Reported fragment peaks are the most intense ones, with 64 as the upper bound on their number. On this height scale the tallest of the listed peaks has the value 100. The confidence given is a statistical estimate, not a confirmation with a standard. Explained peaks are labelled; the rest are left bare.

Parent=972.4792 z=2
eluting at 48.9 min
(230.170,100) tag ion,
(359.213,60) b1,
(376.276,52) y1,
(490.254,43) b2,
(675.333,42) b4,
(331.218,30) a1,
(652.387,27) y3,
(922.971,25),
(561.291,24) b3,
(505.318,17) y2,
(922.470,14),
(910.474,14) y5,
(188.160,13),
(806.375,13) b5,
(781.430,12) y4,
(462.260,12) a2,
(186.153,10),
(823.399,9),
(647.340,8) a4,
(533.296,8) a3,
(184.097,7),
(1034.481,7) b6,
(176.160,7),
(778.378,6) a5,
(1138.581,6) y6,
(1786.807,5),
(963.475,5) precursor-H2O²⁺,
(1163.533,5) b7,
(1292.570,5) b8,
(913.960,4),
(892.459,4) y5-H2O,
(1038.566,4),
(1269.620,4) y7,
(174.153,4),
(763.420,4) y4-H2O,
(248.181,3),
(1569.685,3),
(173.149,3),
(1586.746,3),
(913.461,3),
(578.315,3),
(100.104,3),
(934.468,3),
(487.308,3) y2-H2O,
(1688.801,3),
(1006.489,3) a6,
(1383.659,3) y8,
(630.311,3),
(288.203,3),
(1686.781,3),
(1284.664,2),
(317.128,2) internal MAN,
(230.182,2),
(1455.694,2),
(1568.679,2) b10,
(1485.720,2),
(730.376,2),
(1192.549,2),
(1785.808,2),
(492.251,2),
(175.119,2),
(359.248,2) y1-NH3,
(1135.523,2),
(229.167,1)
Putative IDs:
1) (tmt)-EMANMK(succ)EEFEK(tmt) | 0.90
Chemical formula: C78[13C]8H136N16[15N]2O28S2 | Theoretical neutral mass: 1942.9422 Da | Error: +0.8 ppm | Explained intensity: 77% | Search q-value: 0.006 | Order not shown by the fragments: none

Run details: Taxonomy: Mus musculus. Proteins were proteolysed with trypsin. Recorded with HCD fragmentation (instrument: Q Exactive).